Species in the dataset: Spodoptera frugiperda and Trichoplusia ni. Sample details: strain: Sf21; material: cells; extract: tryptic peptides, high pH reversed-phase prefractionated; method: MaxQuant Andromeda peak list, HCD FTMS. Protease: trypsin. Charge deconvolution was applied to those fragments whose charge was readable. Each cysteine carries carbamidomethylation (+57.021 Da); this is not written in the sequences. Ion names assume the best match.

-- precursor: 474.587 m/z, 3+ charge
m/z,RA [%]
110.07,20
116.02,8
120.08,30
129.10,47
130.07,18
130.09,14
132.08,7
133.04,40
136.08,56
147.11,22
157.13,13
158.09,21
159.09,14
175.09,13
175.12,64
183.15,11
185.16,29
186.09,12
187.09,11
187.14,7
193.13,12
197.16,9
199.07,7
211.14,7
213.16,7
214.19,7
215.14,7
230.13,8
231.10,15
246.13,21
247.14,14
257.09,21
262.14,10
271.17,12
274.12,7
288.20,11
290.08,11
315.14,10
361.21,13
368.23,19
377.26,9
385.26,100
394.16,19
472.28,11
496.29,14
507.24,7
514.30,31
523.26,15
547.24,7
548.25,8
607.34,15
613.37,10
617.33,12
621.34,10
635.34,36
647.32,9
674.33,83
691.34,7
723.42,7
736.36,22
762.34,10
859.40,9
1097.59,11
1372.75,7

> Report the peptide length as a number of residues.
11 amino acid residues.

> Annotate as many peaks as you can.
{"133.04": "imm. C(cam)", "136.08": "imm. Y", "158.09": "y(1)-NH3", "175.12": "y(1)", "183.15": "internal PL-CO", "187.14": "internal IT-CO", "193.13": "y(3)++", "211.14": "internal PL", "214.19": "a(2)", "215.14": "internal IT", "231.10": "internal TE", "246.13": "internal LC-CO", "271.17": "y(2)-NH3", "274.12": "internal LC", "288.20": "y(2)", "290.08": "internal CE", "368.23": "y(3)-NH3", "385.26": "y(3)", "394.16": "internal TEY", "496.29": "y(4)-H2O", "507.24": "internal ITEY", "514.30": "y(4)", "607.34": "a(5)", "617.33": "b(5)-H2O", "635.34": "b(5)", "674.33": "y(5)"}

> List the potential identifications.
KITEYLCEPLR (99%)

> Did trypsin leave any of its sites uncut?
Yes, 1: after K1.

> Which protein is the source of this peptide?
AP complex subunit beta (LOC118274629, A0A9R0DTC6, Spodoptera frugiperda), residues 126 to 136 (shared; other genes: 2).

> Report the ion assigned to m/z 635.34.
Peak m/z 635.34 -> b(5): the first 5 residues (KITEY), charge 1+.